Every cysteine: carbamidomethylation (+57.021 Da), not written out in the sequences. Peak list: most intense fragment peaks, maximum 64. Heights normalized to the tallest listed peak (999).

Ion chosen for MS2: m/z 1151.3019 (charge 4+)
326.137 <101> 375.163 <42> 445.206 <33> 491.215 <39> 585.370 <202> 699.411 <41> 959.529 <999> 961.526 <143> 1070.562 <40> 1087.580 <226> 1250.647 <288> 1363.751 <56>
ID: EVDFFSIGTNDLIQYTMAADRMNEQVSYLYQPYNPSILR (prob. 60%)
Observed mass: 4601.178 Da
Peak labels: y5 = 585.370, y6 = 699.411, y8 = 959.529, y9 = 1087.580, y10 = 1250.647, y11 = 1363.751, b4 = 491.215, y9-NH3 = 1070.562, b3-H2O = 326.137, int PYN = 375.163

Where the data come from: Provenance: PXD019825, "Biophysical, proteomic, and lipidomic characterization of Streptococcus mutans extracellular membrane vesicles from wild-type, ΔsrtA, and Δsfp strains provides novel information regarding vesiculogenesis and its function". The sample originates from Streptococcus mutans serotype C. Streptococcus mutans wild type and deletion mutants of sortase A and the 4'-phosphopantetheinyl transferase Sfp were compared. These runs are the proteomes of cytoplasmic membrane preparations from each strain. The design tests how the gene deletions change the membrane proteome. Experimental condition: material: cytoplasmic membrane; medium: Terleckyj defined medium; genotype: wild type. The protease here was trypsin. These spectra were measured on Q Exactive HF.